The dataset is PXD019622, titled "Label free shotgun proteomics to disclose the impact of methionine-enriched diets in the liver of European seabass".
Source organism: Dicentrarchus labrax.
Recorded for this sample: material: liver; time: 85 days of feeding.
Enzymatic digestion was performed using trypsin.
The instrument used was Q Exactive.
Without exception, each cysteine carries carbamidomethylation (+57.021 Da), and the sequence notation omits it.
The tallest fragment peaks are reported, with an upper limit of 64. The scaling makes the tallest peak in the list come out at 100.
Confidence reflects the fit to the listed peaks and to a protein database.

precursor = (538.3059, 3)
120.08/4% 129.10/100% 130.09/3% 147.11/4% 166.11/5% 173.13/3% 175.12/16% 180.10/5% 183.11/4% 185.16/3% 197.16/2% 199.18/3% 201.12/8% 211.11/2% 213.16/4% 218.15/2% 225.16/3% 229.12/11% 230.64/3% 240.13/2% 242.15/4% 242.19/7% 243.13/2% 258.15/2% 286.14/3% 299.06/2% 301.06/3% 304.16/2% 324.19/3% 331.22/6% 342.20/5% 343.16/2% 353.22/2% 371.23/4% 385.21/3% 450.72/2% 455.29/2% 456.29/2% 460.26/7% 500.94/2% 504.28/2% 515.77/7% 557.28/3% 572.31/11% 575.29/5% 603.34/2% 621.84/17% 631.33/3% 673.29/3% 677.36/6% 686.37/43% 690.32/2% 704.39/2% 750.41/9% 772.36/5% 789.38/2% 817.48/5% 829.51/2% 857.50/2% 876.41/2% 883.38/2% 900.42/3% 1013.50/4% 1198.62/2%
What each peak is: y1 +R at 175.12; y2 +R at 331.22; y2²⁺ at 166.11; y3 +E at 460.26; y3²⁺ at 230.64; y4 +D at 575.29; y5 +D at 690.32; y6 +V at 789.38; y8²⁺ +LQ at 515.77; y9²⁺ +I at 572.31; y10²⁺ +V at 621.84; y11²⁺ +E at 686.37; y12²⁺ +K at 750.41; b2 +LK at 242.19; b3 +E at 371.23; y4-H2O at 557.28; y5-NH3 at 673.29; y6-NH3 at 772.36; y7-NH3 at 900.42; y7-NH3²⁺ at 450.72; y8-NH3 at 1013.50; y11-H2O²⁺ at 677.36; b2-NH3 at 225.16; b3-H2O at 353.22; internal VI-CO at 185.16; internal EV-CO at 201.12; internal EV-H2O at 211.11; internal VI at 213.16; internal EV at 229.12; internal KE-H2O at 240.13; internal LQ at 242.15; internal KE at 258.15; internal EVI-H2O at 324.19; internal EVI at 342.20; internal QVD at 343.16; internal EVIL at 455.29
Candidate: LKEVILQVDDERR (prob. 99%)
Modifications: none
Chemical formula: C69H121N21O23
Precursor error: +0.9 ppm
Share of listed intensity explained: 57%
Backbone bonds with an ion: 11 of 12
Protein match: Myosin-9 (LOC127357124, A0A8C4IEE6)
Position in protein: 1852-1864
Observed mass: 1611.896 Da